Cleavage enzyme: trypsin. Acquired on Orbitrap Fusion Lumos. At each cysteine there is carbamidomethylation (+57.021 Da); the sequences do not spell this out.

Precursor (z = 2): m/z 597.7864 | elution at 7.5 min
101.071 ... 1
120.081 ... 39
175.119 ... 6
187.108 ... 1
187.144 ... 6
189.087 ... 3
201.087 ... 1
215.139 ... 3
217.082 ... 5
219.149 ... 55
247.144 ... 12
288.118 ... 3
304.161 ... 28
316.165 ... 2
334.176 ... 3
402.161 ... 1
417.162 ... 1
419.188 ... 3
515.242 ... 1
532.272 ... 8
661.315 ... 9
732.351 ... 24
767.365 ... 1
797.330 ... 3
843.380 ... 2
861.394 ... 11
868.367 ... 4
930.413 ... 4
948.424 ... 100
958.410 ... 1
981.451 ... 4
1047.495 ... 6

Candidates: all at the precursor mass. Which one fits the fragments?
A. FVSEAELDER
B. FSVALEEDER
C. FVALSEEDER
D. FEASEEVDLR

The answer is A, FVSEAELDER. Totals of matched b and y ions: 11 for A, 6 for B, 6 for C and 2 for D.

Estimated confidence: 0.99
Interpreted peaks: 175.119 (y1) | 304.161 (y2) | 419.188 (y3) | 532.272 (y4) | 661.315 (y5) | 732.351 (y6) | 861.394 (y7) | 948.424 (y8) | 1047.495 (y9) | 247.144 (b2) | 334.176 (b3) | 402.161 (y3-NH3) | 515.242 (y4-NH3) | 843.380 (y7-H2O) | 930.413 (y8-H2O) | 316.165 (b3-H2O) | 219.149 (a2) | 187.108 (int VS) | 189.087 (int SE-CO) | 201.087 (int EA) | 217.082 (int SE) | 288.118 (int SEA) | 417.162 (int SEAE) | 120.081 (imm F)